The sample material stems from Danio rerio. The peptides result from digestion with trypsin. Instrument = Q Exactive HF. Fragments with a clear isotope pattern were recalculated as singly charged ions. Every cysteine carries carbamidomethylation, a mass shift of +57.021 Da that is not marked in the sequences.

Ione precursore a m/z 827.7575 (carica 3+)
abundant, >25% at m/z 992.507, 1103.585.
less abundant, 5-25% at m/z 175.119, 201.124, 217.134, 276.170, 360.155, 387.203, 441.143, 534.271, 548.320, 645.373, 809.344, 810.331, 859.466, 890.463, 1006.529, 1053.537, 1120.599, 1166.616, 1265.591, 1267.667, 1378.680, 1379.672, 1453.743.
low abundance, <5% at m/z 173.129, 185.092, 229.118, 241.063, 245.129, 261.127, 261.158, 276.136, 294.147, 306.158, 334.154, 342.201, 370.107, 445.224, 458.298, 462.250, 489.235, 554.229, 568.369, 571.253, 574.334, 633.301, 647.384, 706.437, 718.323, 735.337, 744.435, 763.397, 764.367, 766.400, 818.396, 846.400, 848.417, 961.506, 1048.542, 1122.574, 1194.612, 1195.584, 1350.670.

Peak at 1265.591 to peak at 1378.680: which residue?
Gap of 113.089 observed, consistent with residue mass 113.084 for leucine or isoleucine (L/I).

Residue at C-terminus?
Arginine, written R.

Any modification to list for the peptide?
No.

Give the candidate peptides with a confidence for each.
* GDQPSHILLSCGIPFDVATNALR [near certain]

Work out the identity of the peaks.
y1: 175.119
y5: 574.334
y6: 645.373
y7: 744.435
y8: 859.466
y9: 1006.529
y10: 1103.585
b7: 735.337
b8: 848.417
b9: 961.506
b10: 1048.542
b12: 1265.591
b12(2+): 633.301
b13: 1378.680
b7-NH3: 718.323
int(PFD): 360.155
int(PSHIL): 548.320
b13 13C: 1379.672

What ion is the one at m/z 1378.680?
The m/z 1378.680 peak is b13, meaning the first 13 residues (GDQPSHILLSCGI), charge 1+.

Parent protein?
Selenocysteine lyase (scly, A8WFT4), residues 398 to 420.